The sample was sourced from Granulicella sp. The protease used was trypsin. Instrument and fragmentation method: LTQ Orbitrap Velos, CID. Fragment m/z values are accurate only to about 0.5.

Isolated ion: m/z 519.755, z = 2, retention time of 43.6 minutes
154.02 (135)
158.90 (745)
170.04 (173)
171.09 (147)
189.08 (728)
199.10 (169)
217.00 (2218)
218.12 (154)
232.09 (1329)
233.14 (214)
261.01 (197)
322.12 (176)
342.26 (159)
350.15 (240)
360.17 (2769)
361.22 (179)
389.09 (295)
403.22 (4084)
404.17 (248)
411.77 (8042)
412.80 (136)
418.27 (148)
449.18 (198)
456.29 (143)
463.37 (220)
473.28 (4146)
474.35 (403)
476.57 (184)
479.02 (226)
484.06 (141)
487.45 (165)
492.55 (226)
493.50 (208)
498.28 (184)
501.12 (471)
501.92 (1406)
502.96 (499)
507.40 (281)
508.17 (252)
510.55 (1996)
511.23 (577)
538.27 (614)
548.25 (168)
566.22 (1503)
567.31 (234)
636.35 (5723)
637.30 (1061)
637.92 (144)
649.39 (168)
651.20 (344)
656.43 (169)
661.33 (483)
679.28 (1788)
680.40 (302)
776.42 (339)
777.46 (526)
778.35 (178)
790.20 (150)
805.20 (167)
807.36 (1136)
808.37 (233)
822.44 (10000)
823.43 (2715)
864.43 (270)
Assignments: y6 at 822.44, y6^2 at 411.77, y5 at 636.35, y4 at 473.28, b3 at 403.22, y3 at 360.17, y6 iso1 at 823.43, b2 at 217.00, parent-H2O^2 at 510.55, b5 at 679.28, b4 at 566.22, y2 at 232.09, b6 at 807.36, y5 iso1 at 637.30, a2 at 189.08, a4 at 538.27, b5-H2O at 661.33, y4 iso1 at 474.35, b5 iso1 at 680.40, b7 at 864.43, b3 iso1 at 404.17, b4 iso1 at 567.31, b6 iso1 at 808.37, y3 iso1 at 361.22
ID: SEWYLQGR
Match probability: 0.99
Molecular formula: C47H67N13O14
Explained intensity: 83%
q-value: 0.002
Residues whose order the peaks leave open: S1-E2